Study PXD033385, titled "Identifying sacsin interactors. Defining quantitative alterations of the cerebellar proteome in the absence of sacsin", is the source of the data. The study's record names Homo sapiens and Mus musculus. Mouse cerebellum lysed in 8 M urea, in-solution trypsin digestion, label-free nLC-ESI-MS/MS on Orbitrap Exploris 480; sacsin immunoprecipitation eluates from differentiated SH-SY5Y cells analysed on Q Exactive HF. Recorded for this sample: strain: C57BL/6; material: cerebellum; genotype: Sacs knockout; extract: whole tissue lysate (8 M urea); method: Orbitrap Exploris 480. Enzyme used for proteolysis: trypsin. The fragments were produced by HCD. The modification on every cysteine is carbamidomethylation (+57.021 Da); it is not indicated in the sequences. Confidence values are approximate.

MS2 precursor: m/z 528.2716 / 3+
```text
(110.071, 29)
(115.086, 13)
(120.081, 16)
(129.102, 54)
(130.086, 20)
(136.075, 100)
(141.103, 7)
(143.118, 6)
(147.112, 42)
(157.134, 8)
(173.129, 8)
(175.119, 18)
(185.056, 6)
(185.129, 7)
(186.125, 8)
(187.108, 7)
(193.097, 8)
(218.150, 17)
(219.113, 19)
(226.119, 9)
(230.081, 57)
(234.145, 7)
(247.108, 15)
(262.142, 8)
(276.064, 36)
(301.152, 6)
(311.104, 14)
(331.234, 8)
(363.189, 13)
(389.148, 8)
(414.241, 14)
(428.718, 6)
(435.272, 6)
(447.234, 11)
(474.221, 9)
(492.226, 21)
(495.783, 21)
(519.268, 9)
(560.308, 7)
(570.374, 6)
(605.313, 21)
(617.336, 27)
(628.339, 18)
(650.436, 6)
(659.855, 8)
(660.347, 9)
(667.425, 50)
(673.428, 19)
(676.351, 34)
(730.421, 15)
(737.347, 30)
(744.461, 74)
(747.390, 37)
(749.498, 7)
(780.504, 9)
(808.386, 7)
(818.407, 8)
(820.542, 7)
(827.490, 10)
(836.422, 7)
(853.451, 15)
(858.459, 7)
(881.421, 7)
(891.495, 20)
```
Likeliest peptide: GKFTTSDVAAIETDK
Estimated probability: 99%
Mods: none
Formula: C68H111N17O26
Monoisotopic mass: 1581.7886 Da
Backbone bonds with an ion: 9 of 14
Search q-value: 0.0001
Protein match: Hexokinase-1 (Hk1, P17710)
Species: Mus musculus
Measured neutral mass: 1581.793 Da
Order not fixed by the main ion series: G1-K2, F3-D7
Ions assigned: 120.081 [immonium F] | 129.102 [y1-H2O] | 130.086 [y1-NH3] | 147.112 [y1] | 186.125 [b2] | 262.142 [y2] | 363.189 [y3] | 474.221 [y4-H2O] | 492.226 [y4] | 605.313 [y5] | 676.351 [y6] | 737.347 [b7] | 747.390 [y7] | 818.407 [b8-H2O] | 836.422 [b8]